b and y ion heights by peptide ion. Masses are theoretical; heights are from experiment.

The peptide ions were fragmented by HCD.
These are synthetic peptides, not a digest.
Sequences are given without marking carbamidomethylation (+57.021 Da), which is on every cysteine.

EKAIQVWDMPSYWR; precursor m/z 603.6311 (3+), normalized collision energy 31
(708.346;999) "y5+"
(354.677;390) "y5++"
(611.294;230) "y4+"
(954.414;220) "y7+"
(839.387;180) "y6+"
(970.499;180) "b8+"
(669.393;120) "b6+"
(524.262;80) "y3+"
(175.119;50) "y1+"
(570.325;50) "b5+"
(1140.493;50) "y8+"
(361.198;40) "y2+"
(442.266;40) "b4+"
(258.145;30) "b2+"
(329.182;30) "b3+"
(420.197;30) "y6++"
(485.753;20) "b8++"
(1101.540;20) "b9+"

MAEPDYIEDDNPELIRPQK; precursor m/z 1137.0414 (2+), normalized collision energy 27
(971.481;999) "y16++"
(1453.728;280) "y12+"
(980.589;260) "y8+"
(528.325;240) "y4+"
(1094.632;180) "y9+"
(865.441;170) "y14++"
(1566.812;150) "y13+"
(372.224;130) "y3+"
(1324.686;130) "y11+"
(1036.003;120) "y17++"
(203.085;110) "b2+"
(707.271;90) "b6+"
(332.127;80) "b3+"
(754.493;80) "y6+"
(820.355;80) "b7+"
(641.409;70) "y5+"
(1209.659;70) "y10+"
(1064.424;60) "b9+"

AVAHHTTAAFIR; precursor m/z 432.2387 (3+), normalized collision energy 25
(562.802;999) "y10++"
(577.346;350) "y5+"
(171.113;320) "b2+"
(458.754;320) "y8++"
(506.309;280) "y4+"
(916.500;250) "y8+"
(527.283;240) "y9++"
(779.441;200) "y7+"
(435.271;190) "y3+"
(678.393;180) "y6+"
(612.336;130) "y11++"
(359.685;90) "b7++"
(516.268;70) "b5+"
(175.119;60) "y1+"
(288.203;60) "y2+"
(309.161;60) "b6++"
(395.204;60) "b8++"
(430.722;30) "b9++"
(218.139;20) "y3++"
(242.150;20) "b3+"
(253.658;20) "y4++"
(379.209;20) "b4+"
(617.315;20) "b6+"
(789.400;20) "b8+"
(258.638;10) "b5++"
(718.363;10) "b7+"
(860.437;10) "b9+"

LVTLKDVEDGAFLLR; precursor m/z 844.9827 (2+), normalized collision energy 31
(1134.579;999) "y10+"
(314.207;639) "b3+"
(676.414;589) "y6+"
(920.484;470) "y8+"
(1262.674;440) "y11+"
(631.841;430) "y11++"
(738.906;430) "y13++"
(213.160;420) "b2+"
(1019.552;410) "y9+"
(791.441;260) "y7+"
(670.413;180) "b6+"
(688.383;170) "y12++"
(175.119;160) "y1+"
(1476.806;140) "y13+"
(1375.758;120) "y12+"
(769.482;90) "b7+"
(788.441;80) "y14++"
(288.203;70) "y2+"
(401.287;60) "y3+"
(427.292;60) "b4+"
(548.355;60) "y4+"
(1013.551;50) "b9+"
(555.386;40) "b5+"
(898.524;30) "b8+"
(619.393;20) "y5+"
(1141.610;20) "b11+"

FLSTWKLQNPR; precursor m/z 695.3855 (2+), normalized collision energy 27
(565.309;999) "y9++"
(627.357;666) "y5+"
(755.452;666) "y6+"
(1129.611;444) "y9+"
(261.160;333) "b2+"
(514.273;333) "y4+"
(521.793;333) "y8++"
(941.532;333) "y7+"
(272.172;222) "y2+"
(386.215;222) "y3+"
(449.239;222) "b4+"
(621.851;222) "y10++"
(1042.579;222) "y8+"
(348.192;111) "b3+"
(471.269;111) "y7++"

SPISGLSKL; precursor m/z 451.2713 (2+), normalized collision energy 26
(604.366;999) "y6+"
(407.755;679) "y8++"
(717.451;500) "y7+"
(185.092;370) "b2+"
(517.334;280) "y5+"
(298.176;200) "b3+"
(385.208;110) "b4+"
(347.229;100) "y3+"
(260.197;90) "y2+"
(132.102;80) "y1+"
(555.314;70) "b6+"
(642.346;60) "b7+"
(770.441;60) "b8+"
(359.229;50) "y7++"
(385.724;50) "b8++"
(460.313;40) "y4+"
(814.503;40) "y8+"

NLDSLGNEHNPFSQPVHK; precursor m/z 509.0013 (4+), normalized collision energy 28
(745.860;999) "y13++"
(480.293;839) "y4+"
(695.383;509) "y6+"
(228.134;340) "b2+"
(802.402;300) "y14++"
(284.172;250) "y2+"
(939.505;220) "y8+"
(497.576;190) "y13+++"
(547.747;120) "b10++"
(470.256;110) "y8++"
(595.807;110) "y10++"
(717.350;110) "y12++"
(147.113;100) "y1+"
(535.271;100) "y14+++"
(602.624;100) "y16+++"
(240.650;70) "y4++"
(845.918;70) "y15++"
(343.161;60) "b3+"
(608.352;60) "y5+"
(660.328;60) "y11++"
(842.452;60) "y7+"
(1053.548;60) "y9+"
(348.195;20) "y6++"
(383.240;20) "y3+"
(490.725;20) "b9++"
(527.277;20) "y9++"
(564.281;20) "y15+++"
(430.193;10) "b4+"

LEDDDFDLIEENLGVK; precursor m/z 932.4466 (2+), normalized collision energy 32
(788.415;999) "y7+"
(901.499;869) "y8+"
(1129.610;679) "y10+"
(1014.583;599) "y9+"
(243.134;569) "b2+"
(659.372;390) "y6+"
(1276.678;360) "y11+"
(303.203;320) "y3+"
(530.330;270) "y5+"
(1621.759;270) "y14+"
(416.287;230) "y4+"
(850.310;180) "b7+"
(588.215;160) "b5+"
(1391.705;160) "y12+"
(147.113;150) "y1+"
(358.161;150) "b3+"
(473.188;140) "b4+"
(1506.732;130) "y13+"
(246.181;90) "y2+"
(963.394;90) "b8+"
(735.283;40) "b6+"

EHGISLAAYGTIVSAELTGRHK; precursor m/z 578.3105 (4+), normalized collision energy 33
(684.883;999) "y13++"
(779.405;705) "b8+"
(708.367;599) "b7+"
(766.415;470) "y14++"
(998.538;423) "y9+"
(549.307;411) "y10++"
(147.113;388) "y1+"
(637.330;282) "b6+"
(656.373;259) "y12++"
(1097.606;247) "y10+"
(499.773;235) "y9++"
(598.342;223) "y5+"
(801.934;223) "y15++"
(605.849;165) "y11++"
(711.426;153) "y6+"
(911.506;153) "y8+"
(524.246;141) "b5+"
(840.469;141) "y7+"
(497.294;129) "y4+"
(324.130;94) "b3+"
(390.206;94) "b8++"
(800.404;94) "b16++"
(942.468;94) "b9+"
(437.214;82) "b4+"
(511.279;71) "y14+++"
(1082.561;71) "b21++"

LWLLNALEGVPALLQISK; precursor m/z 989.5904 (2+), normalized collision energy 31
(300.171;999) "b2+"
(869.545;879) "y8+"
(413.255;460) "b3+"
(1025.635;350) "y10+"
(1154.678;280) "y11+"
(475.287;210) "y4+"
(1267.762;200) "y12+"
(711.419;180) "b6+"
(588.372;170) "y5+"
(1338.799;120) "y13+"
(1452.842;110) "y14+"
(234.145;100) "y2+"
(347.229;90) "y3+"
(701.456;90) "y6+"
(968.614;70) "y9+"
(1565.926;40) "y15+"
(526.339;30) "b4+"
(1109.635;30) "b10+"
(147.113;20) "y1+"
(824.503;20) "b7+"

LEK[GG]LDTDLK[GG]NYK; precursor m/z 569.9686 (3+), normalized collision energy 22
(733.386;999) "y10++"
(797.907;569) "y11++"
(498.261;450) "y7++"
(666.357;440) "y4+"
(243.134;340) "b2+"
(713.383;250) "b5+"
(390.224;230) "y5++"
(424.219;230) "y3+"
(779.441;220) "y5+"
(929.457;220) "b7+"
(147.113;200) "y1+"
(465.232;200) "b7++"
(894.468;150) "y6+"
(485.272;140) "b3+"
(642.843;140) "b9++"
(612.317;130) "y9++"
(699.865;90) "b10++"
(781.396;90) "b11++"
(310.176;80) "y2+"
(598.356;80) "b4+"
(407.719;70) "b6++"
(447.738;70) "y6++"

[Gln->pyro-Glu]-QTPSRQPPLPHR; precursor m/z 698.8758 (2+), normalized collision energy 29
(175.119;999) "y1+"
(716.420;839) "y6+"
(1222.633;569) "b11+"
(681.331;400) "b6+"
(988.521;360) "b9+"
(409.231;330) "y3+"
(553.273;260) "b5+"
(844.479;240) "y7+"
(611.820;100) "b11++"
(592.836;90) "y10++"
(619.367;80) "y5+"
(358.714;60) "y6++"

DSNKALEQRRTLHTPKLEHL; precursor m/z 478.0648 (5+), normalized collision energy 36
(269.161;999) "y2+"
(132.102;789) "y1+"
(511.287;659) "y4+"
(368.721;649) "y6++"
(517.278;619) "b13+++"
(736.435;460) "y6+"
(398.203;350) "y3+"
(639.382;330) "y5+"
(648.038;280) "y16+++"
(203.066;270) "b2+"
(624.359;140) "y15+++"
(690.736;140) "y17+++"
(543.650;120) "y13+++"
(775.413;120) "b13++"
(837.483;120) "y7+"
(583.311;110) "b15+++"
(594.840;110) "y10++"
(419.245;90) "y7++"
(471.592;80) "b12+++"
(544.317;80) "y9++"
(550.961;80) "b14+++"
(586.664;80) "y14+++"
(758.368;80) "b7+"
(256.147;60) "y4++"
(320.195;50) "y5++"